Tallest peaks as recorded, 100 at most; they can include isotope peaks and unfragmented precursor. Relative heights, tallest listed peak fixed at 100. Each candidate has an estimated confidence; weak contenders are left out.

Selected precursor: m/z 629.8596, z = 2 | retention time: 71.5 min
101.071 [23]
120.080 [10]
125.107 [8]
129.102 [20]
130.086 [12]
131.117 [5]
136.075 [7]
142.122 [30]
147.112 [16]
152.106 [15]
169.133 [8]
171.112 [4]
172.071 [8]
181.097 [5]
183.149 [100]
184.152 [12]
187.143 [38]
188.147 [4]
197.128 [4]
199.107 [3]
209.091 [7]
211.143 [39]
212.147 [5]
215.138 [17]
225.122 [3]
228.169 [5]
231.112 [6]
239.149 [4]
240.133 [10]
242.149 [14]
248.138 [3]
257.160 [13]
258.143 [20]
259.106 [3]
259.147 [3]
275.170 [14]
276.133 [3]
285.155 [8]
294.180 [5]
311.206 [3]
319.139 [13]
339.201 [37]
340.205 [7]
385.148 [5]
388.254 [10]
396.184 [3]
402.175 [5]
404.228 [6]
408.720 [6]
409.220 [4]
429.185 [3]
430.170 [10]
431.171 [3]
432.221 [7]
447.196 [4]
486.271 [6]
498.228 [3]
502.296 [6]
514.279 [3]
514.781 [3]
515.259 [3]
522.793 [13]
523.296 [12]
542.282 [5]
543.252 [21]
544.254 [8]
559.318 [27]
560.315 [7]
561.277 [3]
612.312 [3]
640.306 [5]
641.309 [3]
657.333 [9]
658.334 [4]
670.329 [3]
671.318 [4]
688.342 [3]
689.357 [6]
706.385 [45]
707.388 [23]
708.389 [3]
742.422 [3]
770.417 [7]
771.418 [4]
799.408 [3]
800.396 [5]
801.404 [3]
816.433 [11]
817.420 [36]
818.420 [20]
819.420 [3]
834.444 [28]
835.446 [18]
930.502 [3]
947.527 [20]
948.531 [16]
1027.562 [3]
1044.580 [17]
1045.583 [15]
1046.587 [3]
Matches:
* LTPLQFGNLQK (99%)
Modified residues: none; Mass error: -2.8 ppm; Explained intensity: 58%; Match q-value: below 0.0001; Order taken from the database: L1-T2
Fragment annotation:
- 147.112: y1
- 275.170: y2
- 388.254: y3
- 502.296: y4
- 559.318: y5
- 706.385: y6
- 834.444: y7
- 947.527: y8
- 1044.580: y9
- 522.793: y9++
- 215.138: b2
- 129.102: y1-H2O
- 130.086: y1-NH3
- 257.160: y2-H2O
- 258.143: y2-NH3
- 689.357: y6-NH3
- 817.420: y7-NH3
- 930.502: y8-NH3
- 1027.562: y9-NH3
- 514.279: y9-NH3++
- 197.128: b2-H2O
- 294.180: b3-H2O
- 187.143: a2
- 285.155: internal GNL
- 319.139: internal FGN
- 339.201: internal PLQ
- 432.221: internal FGNL
- 447.196: internal QFGN
- 486.271: internal PLQF
- 657.333: internal PLQFGN
- 101.071: imm. Q
- 120.080: imm. F
- 188.147: a2 13C
- 259.147: y2-NH3 13C
- 340.205: internal PLQ 13C
- 514.781: y9-NH3++ 13C
- 523.296: y9++ 13C
- 658.334: internal PLQFGN 13C
- 707.388: y6 13C
- 708.389: y6 13C2
- 818.420: y7-NH3 13C
- 819.420: y7-NH3 13C2
- 835.446: y7 13C
- 948.531: y8 13C
- 1045.583: y9 13C
- 1046.587: y9 13C2

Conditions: Species in the dataset: Mycobacterium tuberculosis and Homo sapiens. Recorded for this sample: extract: FASP tryptic digest. Digest: trypsin. Spectra were recorded on Q Exactive using HCD fragmentation.